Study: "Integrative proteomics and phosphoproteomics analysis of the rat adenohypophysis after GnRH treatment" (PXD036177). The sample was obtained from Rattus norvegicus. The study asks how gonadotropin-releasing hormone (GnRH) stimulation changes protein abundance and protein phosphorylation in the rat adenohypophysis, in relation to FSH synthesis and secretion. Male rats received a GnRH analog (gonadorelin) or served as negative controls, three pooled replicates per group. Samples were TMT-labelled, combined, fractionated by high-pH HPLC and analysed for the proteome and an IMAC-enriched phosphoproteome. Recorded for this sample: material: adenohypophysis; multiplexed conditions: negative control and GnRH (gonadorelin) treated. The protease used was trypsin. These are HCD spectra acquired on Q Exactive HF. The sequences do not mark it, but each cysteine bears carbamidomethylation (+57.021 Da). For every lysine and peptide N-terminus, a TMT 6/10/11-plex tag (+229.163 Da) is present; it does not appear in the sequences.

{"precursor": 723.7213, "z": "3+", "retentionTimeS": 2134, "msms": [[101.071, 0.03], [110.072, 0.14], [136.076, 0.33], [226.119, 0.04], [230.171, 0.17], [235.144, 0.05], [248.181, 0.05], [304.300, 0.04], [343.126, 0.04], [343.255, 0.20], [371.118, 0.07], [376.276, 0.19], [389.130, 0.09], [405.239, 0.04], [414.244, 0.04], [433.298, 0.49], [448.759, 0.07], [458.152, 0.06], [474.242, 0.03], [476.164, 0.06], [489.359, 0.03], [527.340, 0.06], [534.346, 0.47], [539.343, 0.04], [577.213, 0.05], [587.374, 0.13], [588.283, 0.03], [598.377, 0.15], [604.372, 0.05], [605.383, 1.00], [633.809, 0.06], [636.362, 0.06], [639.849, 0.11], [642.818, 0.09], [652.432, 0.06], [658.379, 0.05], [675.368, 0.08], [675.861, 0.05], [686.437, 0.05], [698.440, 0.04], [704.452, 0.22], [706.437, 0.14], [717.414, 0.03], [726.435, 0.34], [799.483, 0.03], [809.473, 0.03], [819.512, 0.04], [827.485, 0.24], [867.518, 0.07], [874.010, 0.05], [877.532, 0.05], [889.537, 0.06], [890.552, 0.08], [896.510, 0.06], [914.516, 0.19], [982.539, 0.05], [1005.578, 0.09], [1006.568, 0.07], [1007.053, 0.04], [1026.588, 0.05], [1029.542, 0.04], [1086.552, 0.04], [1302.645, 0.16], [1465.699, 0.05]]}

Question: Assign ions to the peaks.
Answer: 101.071 immonium Q, 136.076 immonium Y, 230.171 intact tag, 343.255 b1, 376.276 y1, 389.130 internal N[Deamidated]GTD, 433.298 y2, 527.340 b3, 534.346 y3, 587.374 y4-H2O, 598.377 b4, 605.383 y4, 686.437 y5-H2O, 698.440 a5, 704.452 y5, 726.435 b5, 799.483 a6, 809.473 b6-H2O, 827.485 b6, 867.518 y6, 896.510 b7-H2O, 914.516 b7, 982.539 y7, 1029.542 b8, 1302.645 b11, 1465.699 b12

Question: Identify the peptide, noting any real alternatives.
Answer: LPSAQTSN[Deamidated]GTDYVATGK
Match probability: 99%

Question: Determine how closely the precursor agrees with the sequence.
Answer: Compared with the calculated m/z (723.7195), the error amounts to +2.5 ppm.